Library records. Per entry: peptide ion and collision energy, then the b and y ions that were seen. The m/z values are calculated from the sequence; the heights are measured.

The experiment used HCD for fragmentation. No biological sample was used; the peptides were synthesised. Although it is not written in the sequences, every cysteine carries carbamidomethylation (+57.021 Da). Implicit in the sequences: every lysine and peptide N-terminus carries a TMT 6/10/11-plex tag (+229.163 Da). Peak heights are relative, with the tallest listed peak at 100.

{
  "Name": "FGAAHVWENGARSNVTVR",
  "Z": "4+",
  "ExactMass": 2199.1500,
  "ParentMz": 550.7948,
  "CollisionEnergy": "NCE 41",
  "MZ": [175.119,274.187,357.200,375.235,377.239,434.260,474.303,480.273,505.297,537.294,564.295,576.334,588.346,601.815,675.378,694.855,713.393,744.389,863.934],
  "int": [26,4,24,5,5,9,3,5,48,19,3,100,5,17,11,54,10,24,2],
  "ion": ["y1+","y2+","b5++","y3+","b1+","b2+","y4+","y9++","b3+","y10++","b8++","b4+","y5+","y11++","y6+","y12++","b5+","y13++","b14++"]
}

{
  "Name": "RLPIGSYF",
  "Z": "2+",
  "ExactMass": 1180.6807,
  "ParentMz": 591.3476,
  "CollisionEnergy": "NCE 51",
  "MZ": [166.086,329.150,355.250,383.760,386.271,427.276,499.355,596.408,683.340,709.492,766.514,853.546],
  "int": [52,14,8,17,100,4,12,9,2,5,9,2],
  "ion": ["y1+","y2+","b4++","b5++","b1+","b6++","b2+","b3+","y6+","b4+","b5+","b6+"]
}

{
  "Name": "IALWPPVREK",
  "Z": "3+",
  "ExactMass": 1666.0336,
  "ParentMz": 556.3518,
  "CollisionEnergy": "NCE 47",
  "MZ": [343.254,376.276,414.291,429.274,477.800,505.318,527.375,570.840,581.869,627.382,661.419,662.901,713.455,857.541,954.593,1140.673,1253.757,1324.794],
  "int": [48,26,100,4,21,18,83,4,1,2,2,4,17,6,22,4,1,2],
  "ion": ["b1+","y1+","b2+","y5++","y6++","y2+","b3+","y7++","b8++","y8++","y3+","y9++","b4+","y5+","y6+","y7+","y8+","y9+"]
}

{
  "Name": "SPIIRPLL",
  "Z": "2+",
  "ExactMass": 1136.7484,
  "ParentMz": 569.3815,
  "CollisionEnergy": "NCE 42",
  "MZ": [132.102,245.186,317.202,342.239,398.766,414.255,447.292,498.340,503.834,527.339,611.424,640.423,724.508,796.524,821.561],
  "int": [4,10,68,25,48,4,5,13,8,100,13,31,5,3,53],
  "ion": ["y1+","y2+","b1+","y3+","b5++","b2+","b6++","y4+","b7++","b3+","y5+","b4+","y6+","b5+","y7+"]
}